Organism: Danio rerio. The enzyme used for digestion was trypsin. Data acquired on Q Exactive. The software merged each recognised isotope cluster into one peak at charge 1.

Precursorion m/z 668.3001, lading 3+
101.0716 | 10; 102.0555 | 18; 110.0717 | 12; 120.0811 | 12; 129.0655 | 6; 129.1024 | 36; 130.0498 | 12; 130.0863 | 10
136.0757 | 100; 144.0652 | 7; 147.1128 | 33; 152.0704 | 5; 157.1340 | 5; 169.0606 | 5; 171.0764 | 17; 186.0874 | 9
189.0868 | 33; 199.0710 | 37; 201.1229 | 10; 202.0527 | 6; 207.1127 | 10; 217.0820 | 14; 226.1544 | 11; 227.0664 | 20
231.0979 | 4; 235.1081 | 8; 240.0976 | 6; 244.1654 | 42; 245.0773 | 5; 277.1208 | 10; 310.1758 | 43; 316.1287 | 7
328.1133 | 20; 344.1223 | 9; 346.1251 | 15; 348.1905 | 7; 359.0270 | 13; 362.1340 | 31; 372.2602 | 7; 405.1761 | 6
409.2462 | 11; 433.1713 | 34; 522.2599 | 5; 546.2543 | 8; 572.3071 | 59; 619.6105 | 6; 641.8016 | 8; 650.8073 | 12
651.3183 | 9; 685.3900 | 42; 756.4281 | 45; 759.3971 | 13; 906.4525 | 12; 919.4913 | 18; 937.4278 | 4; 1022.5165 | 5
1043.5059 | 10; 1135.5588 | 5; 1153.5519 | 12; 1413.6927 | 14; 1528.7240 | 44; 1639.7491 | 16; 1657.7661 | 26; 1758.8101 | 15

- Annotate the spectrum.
  101.0716 is Q immonium, 102.0555 is a1, 110.0717 is H immonium, 120.0811 is F immonium, 129.1024 is y1-H2O, 130.0498 is b1, 130.0863 is y1-NH3, 147.1128 is y1, 217.0820 is a2, 226.1544 is y2-H2O, 227.0664 is b2-H2O, 244.1654 is y2, 245.0773 is b2, 328.1133 is b3-H2O, 346.1251 is b3, 372.2602 is y3, 522.2599 is y8++, 641.8016 is y10-H2O++, 650.8073 is y10++, 759.3971 is y6, 906.4525 is y7, 937.4278 is y15++, 1043.5059 is y8, 1153.5519 is y9-H2O, 1413.6927 is y11, 1528.7240 is y12, 1639.7491 is y13-H2O, 1657.7661 is y13, 1758.8101 is y14

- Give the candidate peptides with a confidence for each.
  * [+42.0106]-SDTEDIEQHFEEEKPK, probability 99%

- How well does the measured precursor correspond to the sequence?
  That is an error of -0.9 ppm, since the calculated m/z is 668.3007.

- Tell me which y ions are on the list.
  y1, y2, y3, y6, y7, y8, y10, y11, y12, y13, y14 and y15.